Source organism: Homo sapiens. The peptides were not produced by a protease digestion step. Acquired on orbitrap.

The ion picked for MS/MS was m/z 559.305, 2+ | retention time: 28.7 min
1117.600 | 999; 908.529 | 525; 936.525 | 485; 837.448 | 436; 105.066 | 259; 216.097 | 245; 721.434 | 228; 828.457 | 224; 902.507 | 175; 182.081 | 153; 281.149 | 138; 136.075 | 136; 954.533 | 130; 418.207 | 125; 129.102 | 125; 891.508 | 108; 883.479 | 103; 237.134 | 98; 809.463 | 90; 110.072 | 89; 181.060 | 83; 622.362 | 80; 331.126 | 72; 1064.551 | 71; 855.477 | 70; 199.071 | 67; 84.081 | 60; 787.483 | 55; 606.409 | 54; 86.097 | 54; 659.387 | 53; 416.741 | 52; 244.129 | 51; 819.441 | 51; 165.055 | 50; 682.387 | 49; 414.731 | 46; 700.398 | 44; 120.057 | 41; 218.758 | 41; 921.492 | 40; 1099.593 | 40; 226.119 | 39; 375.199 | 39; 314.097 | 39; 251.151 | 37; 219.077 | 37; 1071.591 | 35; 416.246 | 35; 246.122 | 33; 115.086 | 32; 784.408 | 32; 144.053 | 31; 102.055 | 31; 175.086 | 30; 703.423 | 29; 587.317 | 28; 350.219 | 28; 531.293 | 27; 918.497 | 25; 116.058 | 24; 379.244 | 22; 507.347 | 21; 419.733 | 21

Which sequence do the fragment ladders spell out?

Since the precursor at m/z 559.305 has charge 2+, its neutral mass is 1116.595 Da.

y series (read from the C-terminus; start 19.018, water plus a proton):
y1 182.081: +163.063 = Y
y2 281.149: +99.068 = V
y3 418.207: +137.058 = H
y4 531.293: +113.086 = L/I
y5 659.387: +128.094 = K
y6 787.483: +128.096 = K
y7 902.507: +115.024 = D
Subtracting the last y ion from MH+: 215.10 = a gap that fits N + T, or Q + S (order open)

b ladder, read from the N-terminal end, beginning with a proton (1.007):
b2 216.097: +215.090 = a gap that fits N + T, or Q + S (order open)
b3 331.126: +115.029 = D
b5 587.317: +256.191 = a gap consistent with K + K
b6 700.398: +113.081 = L/I
b7 837.448: +137.050 = H
b8 936.525: +99.077 = V
What remains between the final b ion and the whole peptide (MH+, less water)? 163.07 = Y

The steps fix (215.090 Da)DKKLHVY, where a mass stands for residues that they leave open. L = Leu or Ile.

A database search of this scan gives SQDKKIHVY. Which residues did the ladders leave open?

215.090: SQ, 215.091 by calculation
Total: 1116.593 Da calculated, 1116.595 Da from the precursor.

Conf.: near certain, 99%
Peak identities:
- 182.081: y_1 +Y
- 281.149: y_2 +V
- 418.207: y_3 +H
- 531.293: y_4 +I
- 659.387: y_5 +K
- 787.483: y_6 +K
- 902.507: y_7 +D
- 216.097: b_2 +SQ
- 331.126: b_3 +D
- 587.317: b_5 +KK
- 700.398: b_6 +I
- 837.448: b_7 +H
- 936.525: b_8 +V
- 199.071: b_2-NH3
- 314.097: b_3-NH3
- 682.387: b_6-H2O
- 819.441: b_7-H2O
- 809.463: a_7
- 908.529: a_8
- 1117.600: precursor
- 350.219: int(IHV)
- 379.244: int(KIH)
- 84.081: Imm-K-NH3
- 86.097: Imm-L/I
- 110.072: Imm-H
- 136.075: Imm-Y